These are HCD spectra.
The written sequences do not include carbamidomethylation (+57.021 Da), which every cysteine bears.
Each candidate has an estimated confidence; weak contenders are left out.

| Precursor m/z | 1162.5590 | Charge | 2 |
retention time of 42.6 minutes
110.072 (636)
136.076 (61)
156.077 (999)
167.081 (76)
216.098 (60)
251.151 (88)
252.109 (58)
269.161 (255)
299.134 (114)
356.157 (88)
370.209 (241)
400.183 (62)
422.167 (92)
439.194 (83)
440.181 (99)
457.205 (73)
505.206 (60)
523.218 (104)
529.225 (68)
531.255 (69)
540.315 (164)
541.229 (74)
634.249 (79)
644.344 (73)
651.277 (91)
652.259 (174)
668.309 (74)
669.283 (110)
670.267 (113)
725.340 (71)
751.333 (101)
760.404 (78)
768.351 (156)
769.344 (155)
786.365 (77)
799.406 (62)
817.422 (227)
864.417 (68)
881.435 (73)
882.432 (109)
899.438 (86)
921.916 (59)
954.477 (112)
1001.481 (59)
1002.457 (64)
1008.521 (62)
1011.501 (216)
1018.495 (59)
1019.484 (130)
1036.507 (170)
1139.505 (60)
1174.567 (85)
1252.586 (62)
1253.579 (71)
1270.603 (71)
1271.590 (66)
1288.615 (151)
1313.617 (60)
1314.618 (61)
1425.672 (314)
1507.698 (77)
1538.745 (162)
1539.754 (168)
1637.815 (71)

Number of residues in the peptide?
The peptide is 22 residues long.

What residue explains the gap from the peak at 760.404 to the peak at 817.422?
The distance between the peaks is 57.018, which fits the residue mass of glycine (G), 57.021.

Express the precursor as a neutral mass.
2323.103 Da [(m/z − 1.00728) × 2].

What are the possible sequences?
1. TGPSNTEVIHNYGHGGYGLTIH 0.99

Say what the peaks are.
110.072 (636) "immonium H"
136.076 (61) "immonium Y"
156.077 (999) "y1"
167.081 (76) "n/a"
216.098 (60) "int. NT"
251.151 (88) "y2-H2O"
252.109 (58) "int. HN"
269.161 (255) "y2"
299.134 (114) "int. PSN"
356.157 (88) "int. GPSN"
370.209 (241) "y3"
400.183 (62) "int. PSNT"
422.167 (92) "n/a"
439.194 (83) "b5-H2O"
440.181 (99) "b5-NH3"
457.205 (73) "b5"
505.206 (60) "n/a"
523.218 (104) "n/a"
529.225 (68) "int. PSNTE"
531.255 (69) "n/a"
540.315 (164) "y5"
541.229 (74) "b6-NH3"
634.249 (79) "n/a"
644.344 (73) "n/a"
651.277 (91) "n/a"
652.259 (174) "n/a"
668.309 (74) "n/a"
669.283 (110) "b7-H2O"
670.267 (113) "b7-NH3"
725.340 (71) "n/a"
751.333 (101) "n/a"
760.404 (78) "y7"
768.351 (156) "b8-H2O"
769.344 (155) "b8-NH3"
786.365 (77) "b8"
799.406 (62) "y8-H2O"
817.422 (227) "y8"
864.417 (68) "n/a"
881.435 (73) "b9-H2O"
882.432 (109) "b9-NH3"
899.438 (86) "b9"
921.916 (59) "n/a"
954.477 (112) "y9"
1001.481 (59) "n/a"
1002.457 (64) "n/a"
1008.521 (62) "n/a"
1011.501 (216) "y10"
1018.495 (59) "b10-H2O"
1019.484 (130) "b10-NH3"
1036.507 (170) "b10"
1139.505 (60) "n/a"
1174.567 (85) "y11"
1252.586 (62) "n/a"
1253.579 (71) "n/a"
1270.603 (71) "y12-H2O"
1271.590 (66) "y12-NH3"
1288.615 (151) "y12"
1313.617 (60) "b12"
1314.618 (61) "b12 isotope"
1425.672 (314) "y13"
1507.698 (77) "b14"
1538.745 (162) "y14"
1539.754 (168) "y14 isotope"
1637.815 (71) "y15"